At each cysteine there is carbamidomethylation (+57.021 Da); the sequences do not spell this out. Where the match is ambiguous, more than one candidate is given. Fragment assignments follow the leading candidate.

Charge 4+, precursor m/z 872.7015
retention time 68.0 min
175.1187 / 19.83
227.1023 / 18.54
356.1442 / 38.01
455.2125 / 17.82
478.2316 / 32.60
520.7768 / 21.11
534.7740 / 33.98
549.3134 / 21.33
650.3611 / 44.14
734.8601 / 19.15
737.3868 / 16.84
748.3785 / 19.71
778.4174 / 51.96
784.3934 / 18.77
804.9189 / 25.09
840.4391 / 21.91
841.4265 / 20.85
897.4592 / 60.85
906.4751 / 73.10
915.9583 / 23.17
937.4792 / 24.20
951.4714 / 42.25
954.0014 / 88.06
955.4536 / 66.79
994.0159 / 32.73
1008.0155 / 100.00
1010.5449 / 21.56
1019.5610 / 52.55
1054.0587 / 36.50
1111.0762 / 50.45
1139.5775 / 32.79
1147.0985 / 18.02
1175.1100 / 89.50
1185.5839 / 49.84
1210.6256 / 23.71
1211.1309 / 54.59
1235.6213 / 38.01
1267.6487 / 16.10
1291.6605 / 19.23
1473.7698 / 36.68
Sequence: no confident match

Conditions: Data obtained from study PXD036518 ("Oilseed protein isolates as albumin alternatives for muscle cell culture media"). Sample details: organism: Glycine max; material: soybean protein isolate; extract: alkaline extraction, acid precipitation, soluble at pH 7.2, ultrafiltration 3 kDa. Peptides were produced with trypsin as the protease. Instrument: Orbitrap Exploris 480, HCD.